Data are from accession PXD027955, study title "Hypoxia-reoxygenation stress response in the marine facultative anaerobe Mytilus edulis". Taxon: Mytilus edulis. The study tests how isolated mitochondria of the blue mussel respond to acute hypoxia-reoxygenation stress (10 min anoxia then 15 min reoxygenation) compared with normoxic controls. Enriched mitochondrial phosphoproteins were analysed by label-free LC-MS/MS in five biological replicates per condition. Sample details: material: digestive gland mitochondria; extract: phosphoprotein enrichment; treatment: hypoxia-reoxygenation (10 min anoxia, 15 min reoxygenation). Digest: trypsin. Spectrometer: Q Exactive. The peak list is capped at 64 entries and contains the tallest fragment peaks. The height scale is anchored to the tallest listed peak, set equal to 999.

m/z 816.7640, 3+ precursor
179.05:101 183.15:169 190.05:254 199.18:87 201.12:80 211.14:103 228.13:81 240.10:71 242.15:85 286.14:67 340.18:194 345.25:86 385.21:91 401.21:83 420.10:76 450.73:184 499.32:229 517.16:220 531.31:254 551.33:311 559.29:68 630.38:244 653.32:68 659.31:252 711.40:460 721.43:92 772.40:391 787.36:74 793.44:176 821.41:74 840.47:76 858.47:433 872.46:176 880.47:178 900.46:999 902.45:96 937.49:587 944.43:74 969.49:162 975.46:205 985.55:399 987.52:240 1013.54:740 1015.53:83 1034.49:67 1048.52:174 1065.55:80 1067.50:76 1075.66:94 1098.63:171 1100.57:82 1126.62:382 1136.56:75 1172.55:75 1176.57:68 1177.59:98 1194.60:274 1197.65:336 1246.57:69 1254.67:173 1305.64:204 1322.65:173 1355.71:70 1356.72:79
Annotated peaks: b3^2+ 201.12, internal LQ 242.15, internal VGE 286.14, y3 345.25, internal VGEV 385.21, b7^2+ 450.73, y5 531.31, y6 630.38, y12-NH3^2+ 653.32, b5 659.31, b6 772.40, y7 793.44, a7 872.46, y8 880.47, b7 900.46, y9 937.49, a8 985.55, b8 1013.54, y18-H2O^2+ 1015.53, y10-NH3 1048.52, y10 1065.55, a9 1098.63, b9 1126.62, y11-H2O 1176.57, y11 1194.60, b10 1254.67, y12-NH3 1305.64, y12 1322.65
Proposed peptide: MLREELQLLQEQGSYVGEVVK (confident)
Explained intensity: 57%; Bonds covered: 14 of 20; Protein match: PSMC5 (MEDL_56152, A0A8S3UCN0); Organism: Mytilus edulis; Precursor neutral mass: 2447.270 Da; Order not fixed by the main ion series: M1-R3, G17-E18, V19-K21